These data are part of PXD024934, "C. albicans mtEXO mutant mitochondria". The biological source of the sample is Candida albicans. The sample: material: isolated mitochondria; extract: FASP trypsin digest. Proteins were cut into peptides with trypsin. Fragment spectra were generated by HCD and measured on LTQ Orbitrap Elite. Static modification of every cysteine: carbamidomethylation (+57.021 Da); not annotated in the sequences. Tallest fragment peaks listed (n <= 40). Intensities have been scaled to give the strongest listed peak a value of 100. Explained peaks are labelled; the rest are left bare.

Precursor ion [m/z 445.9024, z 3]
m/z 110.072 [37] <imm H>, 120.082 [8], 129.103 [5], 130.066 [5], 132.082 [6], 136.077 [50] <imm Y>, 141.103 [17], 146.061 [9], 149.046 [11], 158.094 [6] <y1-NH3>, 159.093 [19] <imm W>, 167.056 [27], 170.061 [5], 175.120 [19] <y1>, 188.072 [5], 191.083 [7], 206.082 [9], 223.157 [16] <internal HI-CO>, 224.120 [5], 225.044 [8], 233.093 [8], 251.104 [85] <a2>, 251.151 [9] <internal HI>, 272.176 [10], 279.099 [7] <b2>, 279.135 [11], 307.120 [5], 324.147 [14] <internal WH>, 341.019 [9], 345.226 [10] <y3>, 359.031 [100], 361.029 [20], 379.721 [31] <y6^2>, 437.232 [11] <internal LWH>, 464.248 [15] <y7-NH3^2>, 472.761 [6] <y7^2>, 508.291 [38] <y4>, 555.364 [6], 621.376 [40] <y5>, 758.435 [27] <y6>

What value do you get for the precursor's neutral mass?
It is 1334.685 Da, since (m/z − 1.00728) × 3 gives that value.

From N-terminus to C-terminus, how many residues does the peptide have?
10 amino acid residues.

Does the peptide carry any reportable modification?
No, nothing to report.

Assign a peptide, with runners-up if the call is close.
1. DYLWHIYGLR - 99%